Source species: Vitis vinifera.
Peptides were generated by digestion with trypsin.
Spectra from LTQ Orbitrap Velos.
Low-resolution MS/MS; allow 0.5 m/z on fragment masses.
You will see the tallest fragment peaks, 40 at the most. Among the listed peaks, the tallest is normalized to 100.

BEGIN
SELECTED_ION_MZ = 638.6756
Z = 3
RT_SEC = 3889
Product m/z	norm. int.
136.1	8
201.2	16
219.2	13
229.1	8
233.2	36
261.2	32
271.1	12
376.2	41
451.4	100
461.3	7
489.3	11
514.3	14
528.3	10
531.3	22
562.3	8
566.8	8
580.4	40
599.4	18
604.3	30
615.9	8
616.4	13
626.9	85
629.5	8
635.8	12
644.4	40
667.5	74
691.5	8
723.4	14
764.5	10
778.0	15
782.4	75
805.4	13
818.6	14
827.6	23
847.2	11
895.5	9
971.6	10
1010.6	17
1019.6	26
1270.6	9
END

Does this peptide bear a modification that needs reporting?
Yes, it is modified: an iTRAQ 8-plex tag on K14.

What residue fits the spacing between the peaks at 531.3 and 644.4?
Difference 113.1, in line with leucine or isoleucine (L/I) (residue mass 113.1).

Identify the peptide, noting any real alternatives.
{"LFVGNLPYDIDSEK(+304.21)": "confident"}

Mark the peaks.
immonium Y 136.1
a2 233.2
b2 261.2
y1 451.4
b5-NH3 514.3
b5 531.3
y2-H2O 562.3
b10^2 566.8
y2 580.4
a6 616.4
y8-H2O^2 626.9
y8^2 635.8
b6 644.4
y3 667.5
b7-H2O or b13-H2O^2 723.4
y4-H2O 764.5
y11^2 778.0
y4 782.4
y12-H2O^2 818.6
y12^2 827.6
y5 895.5
y6 1010.6
b9 1019.6
y8 1270.6

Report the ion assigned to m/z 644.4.
The peak at m/z 644.4 is b6: the first 6 residues (LFVGNL), charge 1+.

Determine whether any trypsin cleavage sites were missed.
Missed cleavages: none.

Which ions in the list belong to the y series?
y1, y2, y3, y4, y5, y6, y8, y11 and y12.

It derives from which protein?
RRM domain-containing protein (VitviT2T_022359, A0ABY9D9L4), residues 135 to 148 (shared; other genes: 2).